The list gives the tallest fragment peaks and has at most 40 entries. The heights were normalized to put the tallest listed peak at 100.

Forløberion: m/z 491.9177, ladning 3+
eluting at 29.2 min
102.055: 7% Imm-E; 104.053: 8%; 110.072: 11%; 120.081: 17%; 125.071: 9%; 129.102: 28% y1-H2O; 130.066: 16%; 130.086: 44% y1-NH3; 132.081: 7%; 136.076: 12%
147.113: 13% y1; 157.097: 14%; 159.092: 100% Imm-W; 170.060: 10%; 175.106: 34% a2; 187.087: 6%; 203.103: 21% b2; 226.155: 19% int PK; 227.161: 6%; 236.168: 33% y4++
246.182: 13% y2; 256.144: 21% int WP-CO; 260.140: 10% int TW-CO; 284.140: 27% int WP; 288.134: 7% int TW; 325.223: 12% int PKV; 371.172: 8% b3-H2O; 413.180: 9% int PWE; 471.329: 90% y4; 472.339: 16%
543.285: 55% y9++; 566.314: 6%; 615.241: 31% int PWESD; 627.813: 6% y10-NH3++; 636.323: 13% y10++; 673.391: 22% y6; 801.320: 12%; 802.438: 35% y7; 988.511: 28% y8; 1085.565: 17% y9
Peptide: TTWPWESDPKVK (99%)
Modifications: none; Monoisotopic mass: 1472.7300 Da; Explained intensity: 83%; Backbone bonds with an ion: 8 of 11; Neutral mass: 1472.731 Da

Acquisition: Source species: Akkermansia muciniphila ATCC BAA-835. Conditions of this sample: strain: MucT (ATCC BAA-835); material: cells; medium: basal medium; treatment: vehicle control; time: 12 h. The digestion used trypsin. Tandem mass spectra were obtained on Orbitrap Exploris 480 by means of HCD fragmentation.